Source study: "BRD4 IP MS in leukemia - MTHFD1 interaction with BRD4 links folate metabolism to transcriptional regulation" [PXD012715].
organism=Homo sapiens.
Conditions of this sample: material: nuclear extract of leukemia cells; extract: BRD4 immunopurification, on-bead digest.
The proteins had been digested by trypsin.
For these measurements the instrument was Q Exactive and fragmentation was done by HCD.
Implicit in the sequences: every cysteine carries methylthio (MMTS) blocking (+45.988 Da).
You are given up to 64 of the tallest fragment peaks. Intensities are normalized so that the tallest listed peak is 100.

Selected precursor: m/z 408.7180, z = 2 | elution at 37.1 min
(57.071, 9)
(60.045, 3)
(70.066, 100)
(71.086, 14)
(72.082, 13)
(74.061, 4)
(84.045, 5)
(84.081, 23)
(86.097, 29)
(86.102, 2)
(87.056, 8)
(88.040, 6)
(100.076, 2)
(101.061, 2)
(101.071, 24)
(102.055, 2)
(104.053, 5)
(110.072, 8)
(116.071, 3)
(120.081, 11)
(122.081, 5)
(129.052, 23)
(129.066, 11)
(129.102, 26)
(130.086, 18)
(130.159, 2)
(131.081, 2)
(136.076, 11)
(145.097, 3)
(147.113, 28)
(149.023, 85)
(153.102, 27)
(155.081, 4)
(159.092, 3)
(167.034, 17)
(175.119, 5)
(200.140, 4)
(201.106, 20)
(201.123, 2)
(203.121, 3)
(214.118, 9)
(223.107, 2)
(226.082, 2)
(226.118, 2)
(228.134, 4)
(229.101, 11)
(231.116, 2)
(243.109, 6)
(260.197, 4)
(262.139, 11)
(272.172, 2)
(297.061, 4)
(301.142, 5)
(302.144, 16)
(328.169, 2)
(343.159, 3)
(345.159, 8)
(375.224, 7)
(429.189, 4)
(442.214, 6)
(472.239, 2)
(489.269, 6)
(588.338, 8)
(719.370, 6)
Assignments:
Imm-P	70.066
Imm-L/I	86.097
y1	147.113
y1-H2O	129.102
Imm-K-NH3	84.081
a2	201.106
y1-NH3	130.086
Imm-V	72.082
b2	229.101
y2	262.139
int. MVN	345.159
Imm-N	87.056
y5	588.338
y3	375.224
y6	719.370
Imm-D	88.040
b4	442.214
y4	489.269
Imm-M	104.053
int. NLD	343.159
b3	328.169
y4-NH3	472.239
Top hit: PMVNLDK
P(correct): 99%
Modified residues: none; Elemental formula: C35H61N9O11S; Monoisotopic mass: 815.4211 Da; Precursor error: +0.4 ppm; Bonds covered: 6 of 6; Protein: SAP domain-containing ribonucleoprotein (SARNP, P82979); Location: 143-149; Organism: Homo sapiens; Precursor neutral mass: 815.421 Da; Order not fixed by the main ion series: none